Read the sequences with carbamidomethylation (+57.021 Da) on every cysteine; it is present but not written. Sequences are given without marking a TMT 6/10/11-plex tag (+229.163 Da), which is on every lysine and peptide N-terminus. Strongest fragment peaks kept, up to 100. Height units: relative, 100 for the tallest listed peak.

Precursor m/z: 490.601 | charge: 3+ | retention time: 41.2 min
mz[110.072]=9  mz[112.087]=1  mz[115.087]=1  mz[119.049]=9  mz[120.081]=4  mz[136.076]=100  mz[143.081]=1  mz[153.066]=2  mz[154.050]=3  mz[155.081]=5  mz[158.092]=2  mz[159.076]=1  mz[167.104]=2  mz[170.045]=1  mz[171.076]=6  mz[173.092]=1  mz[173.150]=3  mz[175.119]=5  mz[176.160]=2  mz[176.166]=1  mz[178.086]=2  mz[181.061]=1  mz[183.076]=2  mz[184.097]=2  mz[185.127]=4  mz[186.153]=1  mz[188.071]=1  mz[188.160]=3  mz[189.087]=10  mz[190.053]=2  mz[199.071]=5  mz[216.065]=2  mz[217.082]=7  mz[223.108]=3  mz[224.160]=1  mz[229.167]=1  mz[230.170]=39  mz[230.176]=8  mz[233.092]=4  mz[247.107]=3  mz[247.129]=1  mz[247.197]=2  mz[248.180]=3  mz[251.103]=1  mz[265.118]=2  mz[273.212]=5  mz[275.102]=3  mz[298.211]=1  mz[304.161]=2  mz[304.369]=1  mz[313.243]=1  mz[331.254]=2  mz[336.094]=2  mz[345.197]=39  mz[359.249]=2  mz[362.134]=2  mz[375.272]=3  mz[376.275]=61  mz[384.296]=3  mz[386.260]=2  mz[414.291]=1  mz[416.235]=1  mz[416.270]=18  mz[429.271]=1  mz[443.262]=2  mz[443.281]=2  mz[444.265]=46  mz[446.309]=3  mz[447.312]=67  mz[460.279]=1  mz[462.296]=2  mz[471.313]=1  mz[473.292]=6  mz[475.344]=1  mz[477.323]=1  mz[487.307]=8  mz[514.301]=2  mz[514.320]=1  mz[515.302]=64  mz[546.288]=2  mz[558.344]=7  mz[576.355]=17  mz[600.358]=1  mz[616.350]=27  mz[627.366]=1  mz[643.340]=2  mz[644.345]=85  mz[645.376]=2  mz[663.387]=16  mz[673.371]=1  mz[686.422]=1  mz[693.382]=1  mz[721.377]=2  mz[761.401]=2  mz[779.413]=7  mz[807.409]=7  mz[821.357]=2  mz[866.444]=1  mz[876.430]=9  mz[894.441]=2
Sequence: DVAEYSEAK
Chance of being right: 99%
Modified residues: only the fixed ones
Chemical formula: C59[13C]8H106N12[15N]2O22
Explained intensity: 79%
Protein match: Solute carrier family 26 member 6 (SLC26A6, Q9BXS9)
Location: 527-535
Protein's organism: Homo sapiens
Precursor neutral mass: 1468.781 Da
What each peak is: Imm-Y at 136.076, SE-CO internal at 189.087, SE-H2O internal at 199.071, SE internal at 217.082, YS-CO internal at 223.108, y(2)++ at 224.160, cleaved tag at 230.170, YS-H2O internal at 233.092, YS internal at 251.103, b(1)+ at 345.197, y(1)-NH3+ at 359.249, y(1)+ at 376.275, a(2)+ at 416.270, b(2)+ at 444.265, y(2)+ at 447.312, a(3)+ at 487.307, b(3)+ at 515.302, y(3)-H2O+ at 558.344, y(3)+ at 576.355, a(4)+ at 616.350, b(4)+ at 644.345, y(4)-H2O+ at 645.376, y(4)+ at 663.387, a(5)+ at 779.413, b(5)+ at 807.409, a(6)+ at 866.444, b(6)-H2O+ at 876.430, b(6)+ at 894.441

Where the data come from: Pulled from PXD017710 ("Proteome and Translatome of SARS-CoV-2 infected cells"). This one is from Homo sapiens. The sample: run type: fraction series; material: cells; fraction: 2. Proteins were subjected to digestion with trypsin. How were the spectra acquired? On Q Exactive HF, using HCD.